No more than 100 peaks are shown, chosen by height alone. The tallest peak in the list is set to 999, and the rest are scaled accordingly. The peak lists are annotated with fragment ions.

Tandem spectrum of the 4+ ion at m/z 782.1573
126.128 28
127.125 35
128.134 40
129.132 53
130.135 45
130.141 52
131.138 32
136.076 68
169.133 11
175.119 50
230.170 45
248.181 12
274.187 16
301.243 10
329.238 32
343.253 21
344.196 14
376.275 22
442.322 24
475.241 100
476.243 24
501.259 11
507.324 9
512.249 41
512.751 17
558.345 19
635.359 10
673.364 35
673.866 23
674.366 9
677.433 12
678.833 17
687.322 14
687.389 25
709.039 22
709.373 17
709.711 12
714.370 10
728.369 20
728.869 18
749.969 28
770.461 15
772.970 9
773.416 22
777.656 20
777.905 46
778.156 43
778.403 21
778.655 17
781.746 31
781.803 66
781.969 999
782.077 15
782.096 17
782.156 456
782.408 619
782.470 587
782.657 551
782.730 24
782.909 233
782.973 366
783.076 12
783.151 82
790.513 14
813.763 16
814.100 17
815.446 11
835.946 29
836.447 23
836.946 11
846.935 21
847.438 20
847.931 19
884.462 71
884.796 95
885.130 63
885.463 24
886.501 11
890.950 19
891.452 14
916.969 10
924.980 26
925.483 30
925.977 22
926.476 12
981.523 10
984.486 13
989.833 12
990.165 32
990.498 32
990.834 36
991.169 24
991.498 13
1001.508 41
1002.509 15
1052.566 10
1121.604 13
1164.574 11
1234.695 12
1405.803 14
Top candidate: no peptide assigned

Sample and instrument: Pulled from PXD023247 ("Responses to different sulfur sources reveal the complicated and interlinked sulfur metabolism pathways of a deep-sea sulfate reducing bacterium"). Taxon: Oceanidesulfovibrio marinus. The sample: run type: fraction series; strain: CS1; material: cells. Protease for the digest: trypsin. Recorded with HCD fragmentation (instrument: Q Exactive Plus).